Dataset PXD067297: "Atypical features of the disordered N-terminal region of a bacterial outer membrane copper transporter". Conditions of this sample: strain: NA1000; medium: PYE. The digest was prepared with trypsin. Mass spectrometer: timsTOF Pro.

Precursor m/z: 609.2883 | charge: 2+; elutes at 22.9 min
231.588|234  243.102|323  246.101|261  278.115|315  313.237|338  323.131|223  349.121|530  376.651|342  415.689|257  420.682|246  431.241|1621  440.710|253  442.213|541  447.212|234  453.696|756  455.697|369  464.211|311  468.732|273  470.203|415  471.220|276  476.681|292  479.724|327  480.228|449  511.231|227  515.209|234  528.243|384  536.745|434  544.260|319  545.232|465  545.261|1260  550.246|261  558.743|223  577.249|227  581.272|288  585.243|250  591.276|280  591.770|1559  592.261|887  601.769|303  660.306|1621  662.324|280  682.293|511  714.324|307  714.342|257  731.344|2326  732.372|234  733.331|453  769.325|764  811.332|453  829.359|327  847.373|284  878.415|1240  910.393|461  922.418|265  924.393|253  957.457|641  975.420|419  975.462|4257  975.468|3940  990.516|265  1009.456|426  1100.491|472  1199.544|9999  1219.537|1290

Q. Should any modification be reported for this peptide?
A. Negative.

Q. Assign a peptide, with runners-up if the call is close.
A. QNPFANDHFK
Reliability: firm
Other possibilities: n/a

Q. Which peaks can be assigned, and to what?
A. 431.241 -> y3+, 660.306 -> y5+, 731.344 -> y6+, 878.415 -> y7+, 975.468 -> y8+, 545.261 -> y9++, 924.393 -> b8+, 714.324 -> y6-NH3+, 957.457 -> y8-H2O+, 479.724 -> y8-NH3++, 536.745 -> y9-NH3++, 323.131 -> b3-NH3+, 470.203 -> b4-NH3+, 769.325 -> b7-H2O+, 453.696 -> b8-H2O++, 545.232 -> internal-PFAND, 682.293 -> internal-PFANDH

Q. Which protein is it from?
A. TonB-dependent receptor (CCNA_00138, A0A0H3C625), residues 276 to 285.

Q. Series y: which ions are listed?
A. y3, y5, y6, y7, y8 and y9.

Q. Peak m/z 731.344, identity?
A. Peak at m/z 731.344, assigned y6+: the last 6 residues (ANDHFK), charge 1+.

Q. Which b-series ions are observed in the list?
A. b8.